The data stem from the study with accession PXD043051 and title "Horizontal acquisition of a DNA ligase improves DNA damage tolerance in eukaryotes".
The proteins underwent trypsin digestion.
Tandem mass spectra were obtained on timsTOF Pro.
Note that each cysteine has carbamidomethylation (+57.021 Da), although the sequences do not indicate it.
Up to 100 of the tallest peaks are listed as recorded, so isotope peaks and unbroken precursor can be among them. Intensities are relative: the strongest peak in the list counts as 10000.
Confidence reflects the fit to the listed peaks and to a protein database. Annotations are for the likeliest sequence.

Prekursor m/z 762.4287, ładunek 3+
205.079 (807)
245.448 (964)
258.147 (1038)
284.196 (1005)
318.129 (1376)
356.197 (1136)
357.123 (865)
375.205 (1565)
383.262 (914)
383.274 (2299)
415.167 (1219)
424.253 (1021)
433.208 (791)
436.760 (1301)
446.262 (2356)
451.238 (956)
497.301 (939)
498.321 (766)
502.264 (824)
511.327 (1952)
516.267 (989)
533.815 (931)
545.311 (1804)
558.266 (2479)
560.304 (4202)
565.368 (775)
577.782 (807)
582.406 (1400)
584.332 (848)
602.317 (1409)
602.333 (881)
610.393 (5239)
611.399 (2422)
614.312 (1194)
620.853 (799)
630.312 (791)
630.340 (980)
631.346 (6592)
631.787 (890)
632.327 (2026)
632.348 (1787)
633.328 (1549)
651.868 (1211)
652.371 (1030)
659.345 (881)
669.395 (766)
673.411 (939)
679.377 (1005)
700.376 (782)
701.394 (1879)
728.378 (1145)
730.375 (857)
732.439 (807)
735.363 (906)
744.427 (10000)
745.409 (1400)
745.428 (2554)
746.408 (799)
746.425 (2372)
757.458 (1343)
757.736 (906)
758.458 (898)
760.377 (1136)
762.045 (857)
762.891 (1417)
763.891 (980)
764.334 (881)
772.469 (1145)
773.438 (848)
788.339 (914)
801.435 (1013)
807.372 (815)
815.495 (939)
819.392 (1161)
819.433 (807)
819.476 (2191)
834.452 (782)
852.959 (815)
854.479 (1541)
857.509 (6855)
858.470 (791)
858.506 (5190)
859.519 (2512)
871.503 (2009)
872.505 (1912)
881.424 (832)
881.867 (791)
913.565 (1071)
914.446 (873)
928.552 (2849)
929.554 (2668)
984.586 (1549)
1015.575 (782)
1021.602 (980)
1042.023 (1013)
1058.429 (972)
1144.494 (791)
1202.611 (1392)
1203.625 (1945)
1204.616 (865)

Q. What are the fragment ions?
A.
446.262  y4
560.304  y5 +N
631.346  y6 +A
744.427  y7 +I
857.509  y8 +I
928.552  y9 +A
1202.611  y11 +NC
284.196  b3 +AVL
383.262  b4 +V
497.301  b5 +N
610.393  b6 +I
757.458  b7 +F
871.503  b9 +GG
984.586  b10 +I
258.147  y2-H2O
614.312  y6-NH3
854.479  b9-NH3
375.205  int NIF
611.399  b6 M+1
632.348  y6 M+1
745.428  y7 M+1
758.458  b7 M+1
858.506  y8 M+1
872.505  b9 M+1
929.554  y9 M+1
1203.625  y11 M+1

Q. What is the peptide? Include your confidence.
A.
#1 AVLVNIFGGIVNCAIIANGIEK - 0.99

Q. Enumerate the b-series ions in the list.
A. b3, b4, b5, b6, b7, b9 and b10.

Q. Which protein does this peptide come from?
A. Succinate--CoA ligase [ADP-forming] subunit beta, mitochondrial (XAT740_LOCUS45410, A0A815ZBF2, Adineta ricciae), residues 373 to 394; the same sequence is also encoded elsewhere (other genes: 11).